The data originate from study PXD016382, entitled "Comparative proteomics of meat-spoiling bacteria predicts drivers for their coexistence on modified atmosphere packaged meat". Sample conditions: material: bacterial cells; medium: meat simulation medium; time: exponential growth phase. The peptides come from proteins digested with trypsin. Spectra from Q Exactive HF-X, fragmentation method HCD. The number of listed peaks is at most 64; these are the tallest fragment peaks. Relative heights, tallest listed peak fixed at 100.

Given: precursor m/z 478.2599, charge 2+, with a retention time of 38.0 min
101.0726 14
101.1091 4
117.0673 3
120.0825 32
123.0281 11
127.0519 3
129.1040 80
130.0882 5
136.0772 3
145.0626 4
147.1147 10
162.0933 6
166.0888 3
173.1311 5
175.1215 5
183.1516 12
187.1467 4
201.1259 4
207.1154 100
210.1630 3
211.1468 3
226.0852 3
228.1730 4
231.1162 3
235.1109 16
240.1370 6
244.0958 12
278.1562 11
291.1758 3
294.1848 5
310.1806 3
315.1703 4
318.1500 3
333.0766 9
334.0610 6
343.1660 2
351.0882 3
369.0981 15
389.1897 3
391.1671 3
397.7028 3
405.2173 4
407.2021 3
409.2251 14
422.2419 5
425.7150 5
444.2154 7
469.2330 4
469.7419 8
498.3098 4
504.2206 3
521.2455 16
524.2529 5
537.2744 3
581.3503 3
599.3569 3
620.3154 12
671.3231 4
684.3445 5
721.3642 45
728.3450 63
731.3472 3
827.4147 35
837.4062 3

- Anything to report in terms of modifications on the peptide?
  The answer is no.

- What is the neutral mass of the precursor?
  By the relation M = (m/z − 1.00728) × 2, M is 954.505 Da.

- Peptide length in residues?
  Length: 8 residues.

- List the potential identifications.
  KVGFDSFR, 0.99

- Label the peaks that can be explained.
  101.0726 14 ?
101.1091 4 a1
117.0673 3 ?
120.0825 32 imm. F
123.0281 11 ?
127.0519 3 ?
129.1040 80 ?
130.0882 5 ?
136.0772 3 ?
145.0626 4 ?
147.1147 10 ?
162.0933 6 ?
166.0888 3 ?
173.1311 5 ?
175.1215 5 y1
183.1516 12 ?
187.1467 4 ?
201.1259 4 ?
207.1154 100 ?
210.1630 3 b2-H2O
211.1468 3 b2-NH3
226.0852 3 ?
228.1730 4 b2
231.1162 3 ?
235.1109 16 ?
240.1370 6 ?
244.0958 12 ?
278.1562 11 ?
291.1758 3 ?
294.1848 5 ?
310.1806 3 ?
315.1703 4 ?
318.1500 3 ?
333.0766 9 ?
334.0610 6 ?
343.1660 2 ?
351.0882 3 ?
369.0981 15 ?
389.1897 3 ?
391.1671 3 ?
397.7028 3 ?
405.2173 4 ?
407.2021 3 ?
409.2251 14 y3
422.2419 5 ?
425.7150 5 ?
444.2154 7 ?
469.2330 4 ?
469.7419 8 precursor-NH3(2+)
498.3098 4 ?
504.2206 3 ?
521.2455 16 ?
524.2529 5 y4
537.2744 3 ?
581.3503 3 ?
599.3569 3 ?
620.3154 12 ?
671.3231 4 y5
684.3445 5 ?
721.3642 45 ?
728.3450 63 y6
731.3472 3 ?
827.4147 35 y7
837.4062 3 ?

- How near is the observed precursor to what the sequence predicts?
  The error is +13.5 ppm relative to the theoretical m/z of 478.2534.

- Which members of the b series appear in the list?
  b2.

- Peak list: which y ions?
  y1, y3, y4, y5, y6 and y7.